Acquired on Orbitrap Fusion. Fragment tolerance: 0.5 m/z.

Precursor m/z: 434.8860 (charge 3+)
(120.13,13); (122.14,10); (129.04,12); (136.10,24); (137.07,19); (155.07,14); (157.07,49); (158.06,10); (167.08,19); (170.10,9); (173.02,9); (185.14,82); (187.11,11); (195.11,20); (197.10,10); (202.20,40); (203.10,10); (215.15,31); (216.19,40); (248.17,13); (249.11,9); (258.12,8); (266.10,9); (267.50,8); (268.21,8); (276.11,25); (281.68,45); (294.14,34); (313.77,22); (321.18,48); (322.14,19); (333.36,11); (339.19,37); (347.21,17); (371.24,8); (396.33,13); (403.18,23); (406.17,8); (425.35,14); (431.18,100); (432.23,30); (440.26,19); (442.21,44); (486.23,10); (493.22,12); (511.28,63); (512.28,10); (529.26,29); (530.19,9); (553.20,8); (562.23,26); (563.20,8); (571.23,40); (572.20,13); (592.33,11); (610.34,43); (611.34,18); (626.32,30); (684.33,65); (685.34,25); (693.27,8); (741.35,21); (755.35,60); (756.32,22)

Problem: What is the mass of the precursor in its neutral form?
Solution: Neutral mass: 1301.636 Da; formula: (m/z − 1.00728) × 3.

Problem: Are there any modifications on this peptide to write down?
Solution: Reportable modification: yes; a heavy SILAC label on R12.

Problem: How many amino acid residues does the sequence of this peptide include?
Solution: It has 12 residues.

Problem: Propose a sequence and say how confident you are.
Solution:
  HGVHMMVATPGR[+10.0083] (confidence 0.99)

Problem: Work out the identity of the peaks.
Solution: y(1) = 185.14; y(3) = 339.19; y(3)(2+) = 170.10; y(4) = 440.26; y(5) = 511.28; y(6) = 610.34; y(7) = 741.35; y(7)(2+) = 371.24; b(2) = 195.11; b(3) = 294.14; b(4) = 431.18; b(4)(2+) = 216.19; b(5) = 562.23; b(5)(2+) = 281.68; b(6) = 693.27; b(6)(2+) = 347.21; y(3)-H2O = 321.18; y(5)-H2O = 493.22; b(3)-H2O = 276.11; a(3) = 266.10; a(4) = 403.18; a(2) or y(1)-H2O = 167.08; y(5) isotope = 512.28; b(5) isotope = 563.20; y(6) isotope = 611.34